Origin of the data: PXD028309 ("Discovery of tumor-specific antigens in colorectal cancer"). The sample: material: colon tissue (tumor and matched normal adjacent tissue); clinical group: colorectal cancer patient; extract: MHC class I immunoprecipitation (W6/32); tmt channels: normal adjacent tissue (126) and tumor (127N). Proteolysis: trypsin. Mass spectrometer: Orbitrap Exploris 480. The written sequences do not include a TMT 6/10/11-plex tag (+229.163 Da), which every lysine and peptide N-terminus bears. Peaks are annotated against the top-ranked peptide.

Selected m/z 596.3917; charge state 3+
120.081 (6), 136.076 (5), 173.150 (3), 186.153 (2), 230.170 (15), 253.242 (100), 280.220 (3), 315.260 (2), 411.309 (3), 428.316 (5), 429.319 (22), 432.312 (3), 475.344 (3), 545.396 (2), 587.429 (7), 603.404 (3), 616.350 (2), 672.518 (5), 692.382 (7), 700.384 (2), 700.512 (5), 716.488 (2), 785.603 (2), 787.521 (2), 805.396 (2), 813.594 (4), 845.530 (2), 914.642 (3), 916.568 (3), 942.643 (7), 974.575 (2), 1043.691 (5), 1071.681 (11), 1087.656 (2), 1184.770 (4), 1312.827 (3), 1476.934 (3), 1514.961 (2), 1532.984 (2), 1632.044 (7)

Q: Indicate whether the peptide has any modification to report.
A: None to report.

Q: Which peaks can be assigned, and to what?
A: 230.170 whole tag; 1071.681 b5; 587.429 b1; 942.643 b4; 672.518 a2; 700.512 b2; 1043.691 a5; 813.594 b3; 1184.770 b6; 914.642 a4; 603.404 y3; 785.603 a3; 974.575 y6; 845.530 y5; 716.488 y4; 1087.656 y7

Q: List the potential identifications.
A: KLLEELLNK, 99%

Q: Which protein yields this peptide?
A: Exocyst complex component 2 (EXOC2, Q96KP1), residues 894 to 902.

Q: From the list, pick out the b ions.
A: b1, b2, b3, b4, b5 and b6.

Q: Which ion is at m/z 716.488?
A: Peak at m/z 716.488, assigned y4: the last 4 residues (LLNK), charge 1+.

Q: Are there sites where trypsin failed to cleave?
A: Total missed: 1 (after K1).